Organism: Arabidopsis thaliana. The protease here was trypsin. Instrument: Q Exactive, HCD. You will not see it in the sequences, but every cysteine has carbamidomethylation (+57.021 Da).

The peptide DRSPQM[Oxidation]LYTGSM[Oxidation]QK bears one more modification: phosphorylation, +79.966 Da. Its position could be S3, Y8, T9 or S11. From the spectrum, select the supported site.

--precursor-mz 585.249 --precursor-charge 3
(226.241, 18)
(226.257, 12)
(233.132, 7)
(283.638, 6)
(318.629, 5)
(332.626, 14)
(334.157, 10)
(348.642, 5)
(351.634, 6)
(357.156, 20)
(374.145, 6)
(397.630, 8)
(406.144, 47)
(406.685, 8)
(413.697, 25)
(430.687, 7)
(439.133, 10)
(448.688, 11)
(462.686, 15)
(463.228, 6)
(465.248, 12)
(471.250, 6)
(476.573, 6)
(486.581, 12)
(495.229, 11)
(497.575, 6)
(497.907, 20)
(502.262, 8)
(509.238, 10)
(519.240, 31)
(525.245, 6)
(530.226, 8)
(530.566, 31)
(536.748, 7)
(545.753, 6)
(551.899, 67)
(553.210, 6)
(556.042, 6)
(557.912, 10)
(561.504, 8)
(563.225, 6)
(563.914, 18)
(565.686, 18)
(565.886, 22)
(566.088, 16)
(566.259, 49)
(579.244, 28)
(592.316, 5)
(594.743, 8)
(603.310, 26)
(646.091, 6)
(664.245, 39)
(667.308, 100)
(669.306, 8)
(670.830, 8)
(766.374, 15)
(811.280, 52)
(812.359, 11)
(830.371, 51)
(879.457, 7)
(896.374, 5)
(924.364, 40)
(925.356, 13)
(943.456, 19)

The assignment to S3 agrees with b6^2+ at 406.144, b6 at 811.280 and y7 at 830.371, while the assignment to Y8 does not. Agreement with y6 at 667.308, b6 at 811.280 and y7 at 830.371 is found for S3 but not for T9. The signal assigned to y6 at 667.308, b6 at 811.280 and y7 at 830.371 is compatible with S3 and not with S11. The site is S3, and the peptide is written DRS[Phospho]PQM[Oxidation]LYTGSM[Oxidation]QK.

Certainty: 99%
Peaks accounted for: y4 = 509.238; y5 +G = 566.259; y6 +T = 667.308; y6^2+ = 334.157; y7 +Y = 830.371; y8 +L = 943.456; y9^2+ +M[Oxidation] = 545.753; b3 +DRS[Phospho] = 439.133; b5 +PQ = 664.245; b5^2+ = 332.626; b6 +M[Oxidation] = 811.280; b6^2+ = 406.144; b7 +L = 924.364; b7^2+ = 462.686; b9^2+ +YT = 594.743; y5-CH4SO = 502.262; y6-CH4SO = 603.310; y7-CH4SO = 766.374; y7-H2O = 812.359; y7-H2O^2+ = 406.685; y8-CH4SO = 879.457; y8-H2O^2+ = 463.228; y9-H2O^2+ = 536.748; b6-H3PO4^2+ = 357.156; b6-NH3^2+ = 397.630; b7-H3PO4^2+ = 413.697; b8-H3PO4^2+ = 495.229; a7 = 896.374; precursor-CH4SO^3+ = 563.914; precursor-H2O^3+ = 579.244